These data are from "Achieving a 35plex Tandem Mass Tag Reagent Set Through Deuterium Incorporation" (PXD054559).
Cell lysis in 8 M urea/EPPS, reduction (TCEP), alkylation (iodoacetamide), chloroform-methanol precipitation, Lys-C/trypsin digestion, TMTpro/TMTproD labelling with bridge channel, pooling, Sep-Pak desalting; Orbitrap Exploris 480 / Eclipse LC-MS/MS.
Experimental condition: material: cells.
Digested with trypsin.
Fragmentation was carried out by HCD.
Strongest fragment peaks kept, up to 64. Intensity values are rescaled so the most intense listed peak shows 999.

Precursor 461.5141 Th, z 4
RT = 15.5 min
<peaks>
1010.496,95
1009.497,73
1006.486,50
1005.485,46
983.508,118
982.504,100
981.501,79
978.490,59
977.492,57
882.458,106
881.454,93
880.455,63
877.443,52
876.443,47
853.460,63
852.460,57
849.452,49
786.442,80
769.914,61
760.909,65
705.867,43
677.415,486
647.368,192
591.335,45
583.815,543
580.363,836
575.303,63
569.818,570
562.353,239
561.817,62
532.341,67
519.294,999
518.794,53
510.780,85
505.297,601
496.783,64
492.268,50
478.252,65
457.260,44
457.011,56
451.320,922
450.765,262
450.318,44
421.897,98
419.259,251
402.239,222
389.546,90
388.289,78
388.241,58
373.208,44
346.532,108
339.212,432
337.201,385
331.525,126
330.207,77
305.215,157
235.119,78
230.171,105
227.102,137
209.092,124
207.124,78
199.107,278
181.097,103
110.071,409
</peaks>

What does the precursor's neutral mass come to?
Applying (m/z − 1.00728) × 4 yields 1842.027 Da.

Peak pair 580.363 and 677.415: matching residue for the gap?
A difference of 97.052 is observed; it matches proline (P), residue mass 97.053.

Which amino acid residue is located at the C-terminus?
The residue is lysine (K).

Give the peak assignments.
451.32 y1; 580.36 y2; 677.42 y3; 339.21 y3(2+); 419.26 b1; 532.34 b2; 647.37 b3; 402.24 b4(2+); 450.77 b5(2+); 519.29 b6(2+); 346.53 b6(3+); 583.82 b7(2+); 389.55 b7(3+); 421.90 b8(3+); 562.35 y2-H2O; 330.21 y3-H2O(2+); 786.44 b4-NH3; 510.78 b6-NH3(2+); 575.30 b7-NH3(2+); 457.01 prec-H2O(4+); 457.26 prec-NH3(4+); 199.11 EP-CO internal; 207.12 PH-CO internal; 209.09 EP-H2O internal; 227.10 EP internal; 235.12 PH internal; 110.07 immonium H; 305.22 whole tag

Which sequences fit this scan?
- [TMTpro]-NLDRPHEPEK[TMTpro] (prob. 99%)

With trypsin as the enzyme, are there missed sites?
No, none.